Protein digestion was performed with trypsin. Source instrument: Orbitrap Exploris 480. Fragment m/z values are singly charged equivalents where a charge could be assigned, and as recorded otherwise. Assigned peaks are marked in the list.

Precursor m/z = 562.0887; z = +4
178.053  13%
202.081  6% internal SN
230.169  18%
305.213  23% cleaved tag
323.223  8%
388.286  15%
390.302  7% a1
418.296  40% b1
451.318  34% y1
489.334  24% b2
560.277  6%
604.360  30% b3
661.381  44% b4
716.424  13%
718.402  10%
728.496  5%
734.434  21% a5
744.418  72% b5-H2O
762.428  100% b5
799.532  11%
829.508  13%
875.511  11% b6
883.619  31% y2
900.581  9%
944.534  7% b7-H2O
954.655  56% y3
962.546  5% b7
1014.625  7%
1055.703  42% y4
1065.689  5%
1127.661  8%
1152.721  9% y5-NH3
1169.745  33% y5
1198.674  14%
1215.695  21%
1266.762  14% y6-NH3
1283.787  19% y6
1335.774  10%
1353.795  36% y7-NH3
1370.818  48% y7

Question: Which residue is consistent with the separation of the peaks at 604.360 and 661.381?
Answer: The two peaks differ by 57.021; this matches glycine (G), residue mass 57.021.

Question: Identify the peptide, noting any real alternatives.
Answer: [+304.2071]-IADGTISNNTAK[+304.2071]K[+304.2071] (0.99)

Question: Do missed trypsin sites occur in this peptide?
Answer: Missed cleavages: 1; C-terminal to K12.

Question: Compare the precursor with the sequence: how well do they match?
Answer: Expected m/z 562.0888; deviation -0.1 ppm.

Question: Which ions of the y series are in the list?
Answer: y1, y2, y3, y4, y5, y6 and y7.

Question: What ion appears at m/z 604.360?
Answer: The ion b3 accounts for m/z 604.360: the first 3 residues (IAD), charge 1+.